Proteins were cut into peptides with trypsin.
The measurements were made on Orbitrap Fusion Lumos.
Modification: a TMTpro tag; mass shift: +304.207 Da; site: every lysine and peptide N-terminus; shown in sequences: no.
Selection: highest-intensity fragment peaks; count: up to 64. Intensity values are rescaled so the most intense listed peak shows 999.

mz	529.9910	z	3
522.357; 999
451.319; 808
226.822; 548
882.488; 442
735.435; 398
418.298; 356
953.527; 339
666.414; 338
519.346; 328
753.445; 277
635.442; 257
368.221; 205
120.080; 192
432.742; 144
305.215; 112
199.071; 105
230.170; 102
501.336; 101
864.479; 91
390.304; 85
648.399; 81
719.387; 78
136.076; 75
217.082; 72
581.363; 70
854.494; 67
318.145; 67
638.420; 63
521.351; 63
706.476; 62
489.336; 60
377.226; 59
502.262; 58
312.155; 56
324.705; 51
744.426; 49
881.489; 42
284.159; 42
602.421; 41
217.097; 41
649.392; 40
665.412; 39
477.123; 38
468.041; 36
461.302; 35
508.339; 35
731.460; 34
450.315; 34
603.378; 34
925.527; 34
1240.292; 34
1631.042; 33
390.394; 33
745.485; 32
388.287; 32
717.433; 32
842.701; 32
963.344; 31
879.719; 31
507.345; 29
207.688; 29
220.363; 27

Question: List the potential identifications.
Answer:
* LTFSEALAK	almost certain

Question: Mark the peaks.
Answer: 451.319 y1 | 522.357 y2 | 635.442 y3 | 706.476 y4 | 418.298 b1 | 519.346 b2 | 666.414 b3 | 753.445 b4 | 882.488 b5 | 953.527 b6 | 501.336 b2-H2O | 648.399 b3-H2O | 735.435 b4-H2O | 864.479 b5-H2O | 390.304 a1 | 638.420 a3 | 854.494 a5 | 925.527 a6 | 199.071 internal SE-H2O | 217.082 internal SE | 120.080 F immonium | 305.215 intact tag

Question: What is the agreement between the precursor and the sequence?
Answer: Calculated m/z 529.9916 implies an error of -1.1 ppm.

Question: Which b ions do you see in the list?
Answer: b1, b2, b3, b4, b5 and b6.

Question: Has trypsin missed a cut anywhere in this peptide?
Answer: Zero.

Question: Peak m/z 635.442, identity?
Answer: m/z 635.442: y3, the last 3 residues (LAK), charge 1+.